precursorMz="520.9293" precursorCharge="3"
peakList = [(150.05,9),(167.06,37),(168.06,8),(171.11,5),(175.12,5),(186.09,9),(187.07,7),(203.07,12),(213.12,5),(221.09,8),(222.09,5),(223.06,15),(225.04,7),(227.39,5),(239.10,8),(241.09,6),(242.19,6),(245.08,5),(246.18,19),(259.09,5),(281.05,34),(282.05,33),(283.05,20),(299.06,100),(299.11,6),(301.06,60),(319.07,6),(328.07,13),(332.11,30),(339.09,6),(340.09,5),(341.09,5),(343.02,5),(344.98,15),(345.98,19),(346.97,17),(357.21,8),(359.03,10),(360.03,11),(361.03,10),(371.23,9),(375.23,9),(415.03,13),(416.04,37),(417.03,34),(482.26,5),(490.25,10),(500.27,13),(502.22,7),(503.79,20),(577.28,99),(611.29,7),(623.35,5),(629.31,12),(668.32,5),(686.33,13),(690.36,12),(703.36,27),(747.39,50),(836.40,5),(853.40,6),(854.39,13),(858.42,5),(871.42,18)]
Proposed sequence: KIEEEGQGISDEVK
Confidence in the match: almost certain
Theoretical neutral mass: 1559.7679 Da
Backbone bonds with an ion: 11 of 13
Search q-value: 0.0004
Protein match: RNA-binding protein KhpB (kphB, A0A0H2ZPS7)
Protein's organism: Streptococcus pneumoniae
Observed mass: 1559.766 Da
Annotation:
242.19 → b2
246.18 → y2
332.11 → internal SDE
357.21 → y3-H2O
371.23 → b3
375.23 → y3
482.26 → b4-H2O
490.25 → y4
500.27 → b4
577.28 → y5
629.31 → b5
668.32 → b6-H2O
686.33 → b6
690.36 → y6
747.39 → y7
853.40 → b8-H2O
854.39 → b8-NH3
858.42 → y8-NH3
871.42 → b8

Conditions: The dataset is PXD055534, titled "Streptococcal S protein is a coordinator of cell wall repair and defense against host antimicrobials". The sample analysed here came from Streptococcus pneumoniae D39. Sample conditions: strain: D39; material: cell lysate; medium: C+Y medium; time: exponential phase (OD600 0.2); extract: GFP-Trap pull-down. For digestion, trypsin was used. Spectra from Orbitrap Exploris 480.